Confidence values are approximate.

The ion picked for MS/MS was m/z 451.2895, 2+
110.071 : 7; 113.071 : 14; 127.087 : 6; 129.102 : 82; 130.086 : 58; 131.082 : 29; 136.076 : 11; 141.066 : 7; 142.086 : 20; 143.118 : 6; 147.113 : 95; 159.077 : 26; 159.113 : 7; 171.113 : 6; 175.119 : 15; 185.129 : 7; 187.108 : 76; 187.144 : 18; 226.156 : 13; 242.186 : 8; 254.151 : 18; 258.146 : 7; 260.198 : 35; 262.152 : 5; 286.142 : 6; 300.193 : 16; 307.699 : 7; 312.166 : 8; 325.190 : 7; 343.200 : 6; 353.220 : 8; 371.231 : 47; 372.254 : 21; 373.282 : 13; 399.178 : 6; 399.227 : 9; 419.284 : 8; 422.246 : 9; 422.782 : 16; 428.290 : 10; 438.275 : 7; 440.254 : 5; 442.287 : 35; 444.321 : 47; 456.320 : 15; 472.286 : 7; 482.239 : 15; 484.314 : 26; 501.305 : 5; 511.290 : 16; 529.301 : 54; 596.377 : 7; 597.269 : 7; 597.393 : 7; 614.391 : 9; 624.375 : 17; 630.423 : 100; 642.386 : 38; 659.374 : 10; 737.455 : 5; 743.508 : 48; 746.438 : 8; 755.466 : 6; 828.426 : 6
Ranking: {"GTIK(+58.01)AILK": "fair"}
What each peak is:
129.102 → y1-H2O
130.086 → y1-NH3
131.082 → a2
141.066 → b2-H2O
147.113 → y1
159.077 → b2
185.129 → int. AI
242.186 → y2-H2O
254.151 → b3-H2O
258.146 → int. K(+58.01)A
260.198 → y2
300.193 → int. IK(+58.01)
371.231 → int. IK(+58.01)A
372.254 → y6++
373.282 → y3
422.782 → y7++
440.254 → b4-H2O
442.287 → precursor-H2O++
444.321 → y4
484.314 → int. IK(+58.01)AI
501.305 → a5
511.290 → b5-H2O
529.301 → b5
614.391 → a6
624.375 → b6-H2O
630.423 → y5
642.386 → b6
737.455 → b7-H2O
743.508 → y6
755.466 → b7

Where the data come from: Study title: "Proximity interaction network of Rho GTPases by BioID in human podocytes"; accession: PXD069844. This one is from Homo sapiens. Experimental condition: material: immortalized podocytes, streptavidin pulldown; treatment: BioID bait Rac1; genotype: nucleotide-free mutant. The peptides result from digestion with trypsin. Acquisition instrument: Orbitrap Fusion.